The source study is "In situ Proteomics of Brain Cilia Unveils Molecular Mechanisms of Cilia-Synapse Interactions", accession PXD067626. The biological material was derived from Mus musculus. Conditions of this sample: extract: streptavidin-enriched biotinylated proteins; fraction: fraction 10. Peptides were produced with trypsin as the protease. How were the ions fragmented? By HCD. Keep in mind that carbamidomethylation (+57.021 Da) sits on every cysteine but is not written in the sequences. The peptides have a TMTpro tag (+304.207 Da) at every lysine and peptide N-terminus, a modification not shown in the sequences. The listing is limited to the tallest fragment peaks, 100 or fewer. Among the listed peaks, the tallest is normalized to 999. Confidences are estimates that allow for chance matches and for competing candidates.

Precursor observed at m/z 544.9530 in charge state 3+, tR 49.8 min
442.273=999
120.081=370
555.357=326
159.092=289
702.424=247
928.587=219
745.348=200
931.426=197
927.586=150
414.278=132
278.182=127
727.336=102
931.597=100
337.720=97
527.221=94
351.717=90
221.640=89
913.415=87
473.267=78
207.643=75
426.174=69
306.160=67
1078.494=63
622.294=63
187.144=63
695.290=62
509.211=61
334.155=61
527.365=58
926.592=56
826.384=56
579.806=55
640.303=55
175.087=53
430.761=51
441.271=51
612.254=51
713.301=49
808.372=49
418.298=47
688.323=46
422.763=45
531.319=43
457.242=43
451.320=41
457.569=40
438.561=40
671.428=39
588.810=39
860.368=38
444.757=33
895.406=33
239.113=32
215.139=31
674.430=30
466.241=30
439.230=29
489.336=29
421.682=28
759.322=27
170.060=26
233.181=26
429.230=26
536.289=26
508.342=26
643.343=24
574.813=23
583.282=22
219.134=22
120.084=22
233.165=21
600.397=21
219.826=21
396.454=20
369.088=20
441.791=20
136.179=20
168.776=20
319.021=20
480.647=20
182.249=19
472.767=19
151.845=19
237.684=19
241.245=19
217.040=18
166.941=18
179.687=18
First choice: HIFWGSGSHTLS (99%)
PTMs: only the fixed ones | Elemental formula: C69[13C]7H110N18[15N]2O20 | Theoretical neutral mass: 1631.8381 Da | Precursor mass error: -0.6 ppm | Explained intensity: 62% | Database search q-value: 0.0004 | Organism: Mus musculus | Specificity: one end was not made by the enzyme
Peak assignments:
120.08	Imm-F
159.09	Imm-W
187.14	TL-CO internal
215.14	TL internal
219.13	y2
221.64	b1++
239.11	HT internal
278.18	b2++
306.16	FW-CO internal
334.16	FW internal
351.72	b3++
414.28	a1
439.23	y4-H2O
442.27	b1
444.76	b4++
457.24	y4
473.27	b5++
527.37	a2
536.29	b7-H2O++
555.36	b2
579.81	b8-H2O++
583.28	y6-H2O
588.81	b8++
674.43	a3
688.32	y7
702.42	b3
727.34	y8-H2O
745.35	y8
913.42	y9-H2O
931.43	y9
1078.49	y10